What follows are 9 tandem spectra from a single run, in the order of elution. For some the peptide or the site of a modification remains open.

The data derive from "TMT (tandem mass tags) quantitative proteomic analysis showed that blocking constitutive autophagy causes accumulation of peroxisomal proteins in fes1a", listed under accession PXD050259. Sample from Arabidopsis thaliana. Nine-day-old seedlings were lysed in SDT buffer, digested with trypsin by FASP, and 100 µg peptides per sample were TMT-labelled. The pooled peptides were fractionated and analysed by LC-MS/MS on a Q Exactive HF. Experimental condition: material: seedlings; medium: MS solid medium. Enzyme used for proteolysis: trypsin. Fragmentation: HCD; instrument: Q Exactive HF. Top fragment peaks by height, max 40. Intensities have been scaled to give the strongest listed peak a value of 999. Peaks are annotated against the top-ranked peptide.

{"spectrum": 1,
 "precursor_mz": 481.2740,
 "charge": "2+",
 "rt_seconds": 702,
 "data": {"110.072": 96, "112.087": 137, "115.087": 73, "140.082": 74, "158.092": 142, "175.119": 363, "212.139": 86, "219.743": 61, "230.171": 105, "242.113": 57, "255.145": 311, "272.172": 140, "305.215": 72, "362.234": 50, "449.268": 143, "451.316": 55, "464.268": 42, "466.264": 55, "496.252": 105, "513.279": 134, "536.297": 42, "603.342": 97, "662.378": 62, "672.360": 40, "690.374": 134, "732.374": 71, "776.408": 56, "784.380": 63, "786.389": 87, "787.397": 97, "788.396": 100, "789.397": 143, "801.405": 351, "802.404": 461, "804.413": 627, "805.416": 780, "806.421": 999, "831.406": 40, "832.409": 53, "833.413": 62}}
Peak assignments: y1 at 175.12, y2-NH3 at 255.15, b2 at 449.27, y1-NH3 at 158.09, y2 at 272.17, imm(R-NH3) at 112.09, b5 at 690.37, y5 at 513.28, y5-NH3 at 496.25, b4 at 603.34, cleaved tag at 305.22, a5 at 662.38, internal SPG at 242.11, b1 at 362.23, b5-H2O at 672.36
Possible peptides:
#1 [TMTpro]-GSPGSPR (prob. 0.99)
Explained intensity: 30% | Residues the ladder does not order: P3-G4

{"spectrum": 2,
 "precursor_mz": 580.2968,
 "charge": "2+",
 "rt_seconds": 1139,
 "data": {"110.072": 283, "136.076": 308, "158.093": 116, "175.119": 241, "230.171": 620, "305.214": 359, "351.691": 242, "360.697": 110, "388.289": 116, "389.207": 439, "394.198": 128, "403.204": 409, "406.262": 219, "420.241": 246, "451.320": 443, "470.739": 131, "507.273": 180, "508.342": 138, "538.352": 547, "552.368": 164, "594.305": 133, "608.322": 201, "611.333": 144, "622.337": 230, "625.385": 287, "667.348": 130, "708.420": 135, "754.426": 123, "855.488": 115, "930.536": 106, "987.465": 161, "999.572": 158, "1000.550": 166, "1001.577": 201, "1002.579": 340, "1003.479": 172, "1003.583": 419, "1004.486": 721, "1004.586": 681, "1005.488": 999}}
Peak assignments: cleaved tag at 305.21, imm(Y) at 136.08, y1 at 175.12, y1-NH3 at 158.09
Possible peptides:
#1 [TMTpro]-YC[Carbamidomethyl]ATQGR (prob. 0.60)

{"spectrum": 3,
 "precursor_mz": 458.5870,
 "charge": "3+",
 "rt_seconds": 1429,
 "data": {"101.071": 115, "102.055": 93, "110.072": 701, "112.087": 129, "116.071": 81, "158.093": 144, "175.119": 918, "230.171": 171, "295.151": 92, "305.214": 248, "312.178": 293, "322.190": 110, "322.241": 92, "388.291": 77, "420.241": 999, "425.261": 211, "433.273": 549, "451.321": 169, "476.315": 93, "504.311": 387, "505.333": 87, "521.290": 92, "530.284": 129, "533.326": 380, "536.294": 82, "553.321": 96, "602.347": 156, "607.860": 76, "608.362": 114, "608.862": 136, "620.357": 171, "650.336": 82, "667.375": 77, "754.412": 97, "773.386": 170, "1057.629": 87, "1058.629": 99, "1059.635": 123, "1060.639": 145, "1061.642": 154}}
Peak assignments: b1 at 420.24, y1 at 175.12, imm(H) at 110.07, b2 at 533.33, y2 at 312.18, cleaved tag at 305.21, y3 at 425.26, b3 at 620.36, b3-H2O at 602.35, y1-NH3 at 158.09, imm(R-NH3) at 112.09, imm(Q) at 101.07, y4 at 553.32, y2-NH3 at 295.15, a2 at 505.33, y4-NH3 at 536.29, y5-NH3 at 650.34
Possible peptides:
#1 [TMTpro]-DLSSNQLHR (prob. 0.99)
Explained intensity: 60% | Residues the ladder does not order: S4-N5

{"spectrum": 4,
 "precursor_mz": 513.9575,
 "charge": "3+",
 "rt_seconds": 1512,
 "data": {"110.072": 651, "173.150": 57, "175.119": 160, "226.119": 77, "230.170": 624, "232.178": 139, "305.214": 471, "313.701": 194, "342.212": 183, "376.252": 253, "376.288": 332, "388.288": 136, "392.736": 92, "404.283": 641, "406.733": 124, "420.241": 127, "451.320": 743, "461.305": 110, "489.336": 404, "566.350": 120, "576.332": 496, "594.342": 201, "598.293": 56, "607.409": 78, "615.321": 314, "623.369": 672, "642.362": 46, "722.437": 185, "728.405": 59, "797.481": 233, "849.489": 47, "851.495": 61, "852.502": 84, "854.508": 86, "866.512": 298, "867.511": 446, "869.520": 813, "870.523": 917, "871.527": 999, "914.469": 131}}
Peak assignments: imm(H) at 110.07, cleaved tag at 305.21, b2 at 489.34, y5 at 615.32, b1 at 376.25, b3(2+) at 313.70, b4(2+) at 342.21, y1 at 175.12, y8 at 914.47, b5(2+) at 406.73, y6 at 728.41, y5-NH3 at 598.29
Possible peptides:
#1 [TMTpro]-ALHGEIPQSQR (prob. 0.99)
Explained intensity: 25% | Residues the ladder does not order: P7-Q10

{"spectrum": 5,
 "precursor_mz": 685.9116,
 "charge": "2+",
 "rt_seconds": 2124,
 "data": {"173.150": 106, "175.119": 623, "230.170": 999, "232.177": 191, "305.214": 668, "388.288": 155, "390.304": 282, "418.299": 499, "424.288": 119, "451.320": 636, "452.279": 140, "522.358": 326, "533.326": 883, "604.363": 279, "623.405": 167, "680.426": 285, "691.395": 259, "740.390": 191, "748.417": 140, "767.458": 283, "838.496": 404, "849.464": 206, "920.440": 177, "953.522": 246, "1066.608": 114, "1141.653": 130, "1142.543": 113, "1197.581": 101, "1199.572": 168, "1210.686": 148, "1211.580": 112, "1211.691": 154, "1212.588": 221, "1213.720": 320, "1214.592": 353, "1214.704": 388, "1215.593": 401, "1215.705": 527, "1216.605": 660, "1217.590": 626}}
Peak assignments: b2 at 533.33, cleaved tag at 305.21, y1 at 451.32, b1 at 418.30, y6 at 838.50, y2 at 522.36, y4 at 680.43, y5 at 767.46, a1 at 390.30, b3 at 604.36, b4 at 691.40, y7 at 953.52, b6 at 849.46, y3 at 623.41, b5 at 748.42
Possible peptides:
#1 [TMTpro]-LDASGTAK[TMTpro] (prob. 0.99)
Explained intensity: 43% | Residues the ladder does not order: none

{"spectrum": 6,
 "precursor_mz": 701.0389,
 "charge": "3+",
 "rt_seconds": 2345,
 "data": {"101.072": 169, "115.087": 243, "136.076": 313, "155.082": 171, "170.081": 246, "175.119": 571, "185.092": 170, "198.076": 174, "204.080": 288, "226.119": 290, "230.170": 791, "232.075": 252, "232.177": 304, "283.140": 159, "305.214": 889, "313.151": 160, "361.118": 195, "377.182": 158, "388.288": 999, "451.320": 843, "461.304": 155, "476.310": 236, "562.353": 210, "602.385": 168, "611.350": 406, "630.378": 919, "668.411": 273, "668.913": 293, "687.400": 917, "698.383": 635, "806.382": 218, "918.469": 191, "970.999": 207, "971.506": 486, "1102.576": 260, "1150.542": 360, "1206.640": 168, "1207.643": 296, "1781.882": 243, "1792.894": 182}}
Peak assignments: cleaved tag at 305.21, y1 at 175.12, b3(2+) at 476.31, y7 at 806.38
Possible peptides:
#1 [TMTpro]-K[TMTpro]VDTNEAASC[Carbamidomethyl]LER (prob. 0.90)
Explained intensity: 13% | Residues the ladder does not order: K1-D3, T4-E6, A7-E12

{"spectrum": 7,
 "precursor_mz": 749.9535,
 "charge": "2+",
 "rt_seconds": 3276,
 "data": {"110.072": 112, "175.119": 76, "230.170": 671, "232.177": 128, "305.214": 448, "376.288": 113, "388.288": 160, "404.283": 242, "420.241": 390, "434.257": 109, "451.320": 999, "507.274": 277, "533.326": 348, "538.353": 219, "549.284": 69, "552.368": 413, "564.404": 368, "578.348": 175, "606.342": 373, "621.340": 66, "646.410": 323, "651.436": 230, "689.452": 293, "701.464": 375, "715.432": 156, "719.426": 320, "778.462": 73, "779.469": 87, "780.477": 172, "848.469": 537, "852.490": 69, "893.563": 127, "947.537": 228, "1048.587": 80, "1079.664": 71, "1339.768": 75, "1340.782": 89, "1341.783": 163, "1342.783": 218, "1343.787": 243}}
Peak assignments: y1 at 451.32, b5 at 848.47, cleaved tag at 305.21, y2 at 552.37, b1 at 420.24, b3 at 606.34, b4 at 719.43, b2 at 507.27, y3 at 651.44, b6 at 947.54, a3 at 578.35, y4 at 780.48, y5 at 893.56, b7 at 1048.59, y7 at 1079.66
Possible peptides:
#1 [TMTpro]-DSVLEVTK[TMTpro] (prob. 0.99)
Explained intensity: 50% | Residues the ladder does not order: none

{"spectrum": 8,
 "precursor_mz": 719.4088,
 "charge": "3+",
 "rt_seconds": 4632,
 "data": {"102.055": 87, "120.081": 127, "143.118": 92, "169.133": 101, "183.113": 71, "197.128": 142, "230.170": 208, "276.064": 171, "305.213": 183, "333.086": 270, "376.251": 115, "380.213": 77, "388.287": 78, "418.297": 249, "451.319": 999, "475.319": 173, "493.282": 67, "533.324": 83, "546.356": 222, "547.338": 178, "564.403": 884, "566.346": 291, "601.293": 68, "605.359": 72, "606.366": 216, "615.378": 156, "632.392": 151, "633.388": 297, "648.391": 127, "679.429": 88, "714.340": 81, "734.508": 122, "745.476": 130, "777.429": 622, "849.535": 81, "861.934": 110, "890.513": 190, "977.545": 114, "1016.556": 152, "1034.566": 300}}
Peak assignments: y1 at 451.32, y2 at 564.40, b4 at 777.43, b7 at 1034.57, internal C[Carbamidomethyl]DG at 333.09, b1 at 418.30, b5 at 890.51, cleaved tag at 305.21, b2 at 547.34, internal C[Carbamidomethyl]D at 276.06, b7-H2O at 1016.56, b3 at 648.39, y4 at 734.51, b6 at 977.55, imm(E) at 102.06, y5 at 849.54
Possible peptides:
#1 [TMTpro]-IETELSGIC[Carbamidomethyl]DGILK[TMTpro] (prob. 0.99)
Explained intensity: 60% | Residues the ladder does not order: I8-C9, G11-I12

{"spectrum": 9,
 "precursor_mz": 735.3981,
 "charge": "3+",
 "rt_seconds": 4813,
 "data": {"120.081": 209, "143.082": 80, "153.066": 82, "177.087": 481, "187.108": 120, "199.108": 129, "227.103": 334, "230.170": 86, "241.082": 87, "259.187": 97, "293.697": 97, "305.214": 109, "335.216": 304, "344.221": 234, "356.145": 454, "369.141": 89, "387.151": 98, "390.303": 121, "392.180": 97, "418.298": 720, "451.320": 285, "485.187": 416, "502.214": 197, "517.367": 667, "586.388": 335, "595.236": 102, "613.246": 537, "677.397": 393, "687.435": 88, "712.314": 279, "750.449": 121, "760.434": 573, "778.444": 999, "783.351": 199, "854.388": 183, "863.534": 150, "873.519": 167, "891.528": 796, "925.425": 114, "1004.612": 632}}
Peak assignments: b4 at 778.44, b5 at 891.53, b1 at 418.30, b2 at 517.37, b6 at 1004.61, b4-H2O at 760.43, internal PEEEQ at 613.25, y2 at 177.09, internal PEE at 356.15, internal PEEE at 485.19, b3 at 677.40, internal PE at 227.10, internal PEEEQV at 712.31, b5-H2O at 873.52, a5 at 863.53, internal PE-CO at 199.11, a1 at 390.30, a4 at 750.45, internal VS at 187.11, cleaved tag at 305.21, internal EEQ at 387.15, internal EEQ-H2O at 369.14, internal AA at 143.08
Possible peptides:
#1 [TMTpro]-LVC[Carbamidomethyl]TLLPEEEQVAAAVSA (prob. 0.90)
Explained intensity: 75% | Residues the ladder does not order: P7-V16, S17-A18